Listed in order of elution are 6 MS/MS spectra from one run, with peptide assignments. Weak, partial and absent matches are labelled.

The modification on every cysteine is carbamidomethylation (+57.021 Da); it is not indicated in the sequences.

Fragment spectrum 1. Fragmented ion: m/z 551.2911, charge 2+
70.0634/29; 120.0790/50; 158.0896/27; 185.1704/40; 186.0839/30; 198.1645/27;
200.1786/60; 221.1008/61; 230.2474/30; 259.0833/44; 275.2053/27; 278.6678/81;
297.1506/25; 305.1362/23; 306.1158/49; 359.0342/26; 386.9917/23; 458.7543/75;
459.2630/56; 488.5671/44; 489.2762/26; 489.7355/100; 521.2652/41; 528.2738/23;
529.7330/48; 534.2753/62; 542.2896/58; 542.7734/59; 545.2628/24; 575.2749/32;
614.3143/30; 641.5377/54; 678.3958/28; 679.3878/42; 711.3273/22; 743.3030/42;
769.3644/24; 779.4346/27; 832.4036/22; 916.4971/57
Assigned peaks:
- 120.0790: immonium F
- 158.0896: a2
- 186.0839: b2
- 305.1362: b3-H2O
- 306.1158: b3-NH3
- 458.7543: y8++
- 489.2762: y4-NH3
- 542.2896: parent-H2O++
- 542.7734: parent-NH3++
- 678.3958: y6
- 779.4346: y7
- 916.4971: y8
Assignment: ANHTTAAFIR
Estimated confidence: uncertain

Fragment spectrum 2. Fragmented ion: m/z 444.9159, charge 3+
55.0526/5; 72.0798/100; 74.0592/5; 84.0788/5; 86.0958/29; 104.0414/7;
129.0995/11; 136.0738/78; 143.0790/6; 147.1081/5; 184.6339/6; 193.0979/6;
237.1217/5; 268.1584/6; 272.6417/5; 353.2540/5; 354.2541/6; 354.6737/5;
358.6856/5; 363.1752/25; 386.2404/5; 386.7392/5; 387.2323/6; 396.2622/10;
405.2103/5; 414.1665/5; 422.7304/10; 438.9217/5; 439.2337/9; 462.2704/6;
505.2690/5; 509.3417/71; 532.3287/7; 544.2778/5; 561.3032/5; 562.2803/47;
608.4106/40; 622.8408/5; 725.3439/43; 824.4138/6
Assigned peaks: none
Assignment: no confident match

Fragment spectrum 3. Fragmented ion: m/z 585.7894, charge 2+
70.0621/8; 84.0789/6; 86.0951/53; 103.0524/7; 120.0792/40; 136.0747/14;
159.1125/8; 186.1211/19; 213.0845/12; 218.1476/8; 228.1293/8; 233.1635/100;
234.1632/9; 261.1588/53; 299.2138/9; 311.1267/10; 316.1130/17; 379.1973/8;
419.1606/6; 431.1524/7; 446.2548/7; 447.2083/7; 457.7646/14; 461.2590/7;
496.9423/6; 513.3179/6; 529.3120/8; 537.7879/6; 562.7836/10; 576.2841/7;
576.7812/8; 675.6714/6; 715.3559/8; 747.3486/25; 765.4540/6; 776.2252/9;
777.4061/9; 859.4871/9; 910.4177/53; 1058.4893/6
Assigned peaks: none
Assignment: no peptide assigned

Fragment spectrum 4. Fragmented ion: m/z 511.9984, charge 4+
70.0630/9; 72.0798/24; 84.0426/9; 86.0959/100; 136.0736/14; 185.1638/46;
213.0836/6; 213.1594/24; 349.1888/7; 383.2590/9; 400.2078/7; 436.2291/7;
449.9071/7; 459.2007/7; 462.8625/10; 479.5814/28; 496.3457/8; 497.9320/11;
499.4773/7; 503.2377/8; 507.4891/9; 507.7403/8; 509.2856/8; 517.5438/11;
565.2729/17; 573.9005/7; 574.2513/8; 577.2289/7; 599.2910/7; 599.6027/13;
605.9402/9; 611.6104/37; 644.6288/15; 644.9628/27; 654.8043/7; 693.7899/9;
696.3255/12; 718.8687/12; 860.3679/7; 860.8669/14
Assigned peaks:
- 70.0630: immonium P
- 72.0798: immonium V
- 86.0959: immonium L/I
- 136.0736: immonium Y
- 185.1638: a2
- 213.1594: b2
- 436.2291: y3
- 496.3457: b5
- 507.4891: parent-H2O++++
- 507.7403: parent-NH3++++
- 565.2729: y4
- 693.7899: y12++
- 860.3679: y15++
- 860.8669: y15++ iso1
Assignment: IVIGLYGDDVPQTAENFR with a calcium ion in place of two protons (+37.947 Da) (unlocalised)
Estimated confidence: uncertain

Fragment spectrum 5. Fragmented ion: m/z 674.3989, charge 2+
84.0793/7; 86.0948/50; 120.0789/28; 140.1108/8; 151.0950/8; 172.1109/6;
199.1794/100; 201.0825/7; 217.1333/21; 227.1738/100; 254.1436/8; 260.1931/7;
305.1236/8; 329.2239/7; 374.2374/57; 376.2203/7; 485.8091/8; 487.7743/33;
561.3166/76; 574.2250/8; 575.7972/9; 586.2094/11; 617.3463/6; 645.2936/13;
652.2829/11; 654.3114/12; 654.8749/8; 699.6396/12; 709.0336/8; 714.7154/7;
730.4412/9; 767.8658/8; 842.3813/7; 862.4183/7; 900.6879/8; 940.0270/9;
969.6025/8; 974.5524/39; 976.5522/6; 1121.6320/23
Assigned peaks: none
Assignment: no reliable match

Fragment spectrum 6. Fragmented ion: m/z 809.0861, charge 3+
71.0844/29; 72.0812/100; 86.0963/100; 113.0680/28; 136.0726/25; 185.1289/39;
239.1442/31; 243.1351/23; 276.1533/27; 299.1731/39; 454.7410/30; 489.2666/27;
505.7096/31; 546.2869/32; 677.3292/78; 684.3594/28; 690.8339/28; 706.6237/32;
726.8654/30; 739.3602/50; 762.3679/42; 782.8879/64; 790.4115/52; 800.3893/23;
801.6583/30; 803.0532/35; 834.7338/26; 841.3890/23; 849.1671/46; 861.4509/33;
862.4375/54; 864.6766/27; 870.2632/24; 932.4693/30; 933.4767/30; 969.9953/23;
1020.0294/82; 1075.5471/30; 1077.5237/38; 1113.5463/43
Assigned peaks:
- 72.0812: immonium V
- 86.0963: immonium L/I
- 185.1289: AI internal
- 299.1731: NAI internal
- 489.2666: y4
- 546.2869: y5
- 677.3292: y6
- 684.3594: b7-H2O
- 790.4115: y7
- 861.4509: y8
- 862.4375: y16++
- 1020.0294: y19++
- 1075.5471: y20-H2O++
Assignment: LSGETTIQNAITELAAIMGENVK and a sodium ion in place of a proton (+21.982 Da), position not fixed by the fragments
Estimated confidence: uncertain

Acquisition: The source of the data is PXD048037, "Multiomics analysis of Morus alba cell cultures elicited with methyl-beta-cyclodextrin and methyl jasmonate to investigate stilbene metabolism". The sample under study is from Morus alba. Sample details: material: suspension culture cells; extract: total protein, phenol extraction, tryptic digest. Cleaved with trypsin. MS instrument: 6550 iFunnel Q-TOF LC/MS | fragmentation: CID.